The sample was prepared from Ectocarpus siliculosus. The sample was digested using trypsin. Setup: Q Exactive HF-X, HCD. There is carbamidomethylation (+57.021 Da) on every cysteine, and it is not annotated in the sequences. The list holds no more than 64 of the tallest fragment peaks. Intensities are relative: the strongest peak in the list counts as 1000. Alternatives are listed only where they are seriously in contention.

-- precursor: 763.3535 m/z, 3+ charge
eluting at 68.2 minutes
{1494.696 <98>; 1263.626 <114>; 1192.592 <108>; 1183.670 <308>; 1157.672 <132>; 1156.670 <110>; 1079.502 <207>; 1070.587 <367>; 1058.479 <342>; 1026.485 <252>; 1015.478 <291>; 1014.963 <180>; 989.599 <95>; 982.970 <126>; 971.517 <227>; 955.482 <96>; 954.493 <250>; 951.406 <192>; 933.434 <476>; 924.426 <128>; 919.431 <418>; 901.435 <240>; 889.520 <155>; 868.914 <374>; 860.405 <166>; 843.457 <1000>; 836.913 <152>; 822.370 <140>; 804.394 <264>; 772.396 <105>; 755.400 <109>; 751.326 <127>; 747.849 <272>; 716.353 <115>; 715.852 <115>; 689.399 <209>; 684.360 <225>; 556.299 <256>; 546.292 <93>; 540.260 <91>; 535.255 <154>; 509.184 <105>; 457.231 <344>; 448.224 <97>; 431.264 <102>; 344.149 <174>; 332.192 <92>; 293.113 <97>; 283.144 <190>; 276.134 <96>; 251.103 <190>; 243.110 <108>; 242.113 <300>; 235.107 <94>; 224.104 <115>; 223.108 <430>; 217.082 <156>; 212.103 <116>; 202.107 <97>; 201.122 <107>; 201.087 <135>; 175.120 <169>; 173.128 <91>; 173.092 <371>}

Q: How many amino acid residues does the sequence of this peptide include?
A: Its length is 21 residues.

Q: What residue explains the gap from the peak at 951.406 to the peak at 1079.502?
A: The spacing comes out at 128.096. That corresponds to lysine (K), residue mass 128.095.

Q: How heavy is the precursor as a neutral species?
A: 2287.039 Da [(m/z − 1.00728) × 3].

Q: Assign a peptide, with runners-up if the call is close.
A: ATSYEEICAAIKEASESGPM(ox)K
Estimated confidence: 99%

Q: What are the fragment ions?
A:
m/z 173.092: b2
m/z 242.113: b3-H2O
m/z 448.224: y4
m/z 509.184: int(SYEE)
m/z 535.255: y5
m/z 540.260: y10^2+
m/z 715.852: y14-CH4SO^2+
m/z 716.353: y14-CH4SO^2+ isotope
m/z 747.849: y14^2+
m/z 751.326: y7
m/z 772.396: y15-CH4SO^2+
m/z 804.394: y15^2+
m/z 822.370: y8
m/z 836.913: y16-CH4SO^2+
m/z 860.405: y16-NH3^2+
m/z 868.914: y16^2+
m/z 901.435: y17-CH4SO^2+
m/z 924.426: y17-H2O^2+
m/z 933.434: y17^2+
m/z 951.406: y9
m/z 982.970: y18-CH4SO^2+
m/z 1014.963: y18^2+
m/z 1026.485: y19-CH4SO^2+
m/z 1058.479: y19^2+
m/z 1079.502: y10
m/z 1192.592: y11
m/z 1263.626: y12
m/z 1494.696: y14

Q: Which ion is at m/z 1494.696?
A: What appears at m/z 1494.696 is y14, namely the last 14 residues (CAAIKEASESGPMK), charge 1+.